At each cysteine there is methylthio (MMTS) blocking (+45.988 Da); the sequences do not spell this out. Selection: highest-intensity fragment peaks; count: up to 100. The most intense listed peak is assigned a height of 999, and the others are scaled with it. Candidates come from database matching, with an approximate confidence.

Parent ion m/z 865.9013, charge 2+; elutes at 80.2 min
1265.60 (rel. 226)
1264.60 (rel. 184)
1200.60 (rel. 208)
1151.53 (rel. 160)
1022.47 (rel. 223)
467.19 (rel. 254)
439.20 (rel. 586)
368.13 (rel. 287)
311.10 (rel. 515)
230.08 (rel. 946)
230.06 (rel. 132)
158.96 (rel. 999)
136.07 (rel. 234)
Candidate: YM[+15.9949]GVIEGM[+15.9949]QITEAEK
Confidence: very likely
Alternative assignments: n/a
Monoisotopic mass: 1729.7903 Da
Bond coverage: 5 of 14
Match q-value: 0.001
Protein match: Broad-specificity phosphatase YOR283W (YOR283W, Q12040)
Protein positions: 104-118
Observed mass: 1729.788 Da
Peaks accounted for:
136.07,immonium Y
311.10,b2
368.13,b3
439.20,a4
467.19,b4
1022.47,y9
1151.53,y10
1200.60,y11-CH4SO
1264.60,y11
1265.60,y11 iso1

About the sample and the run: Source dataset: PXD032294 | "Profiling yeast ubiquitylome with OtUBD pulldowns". The biological material was derived from Saccharomyces cerevisiae. Experimental condition: material: whole cell lysate, affinity pulldown eluate; medium: YPD; time: mid-exponential phase. enzyme=trypsin. Data acquired on Q Exactive.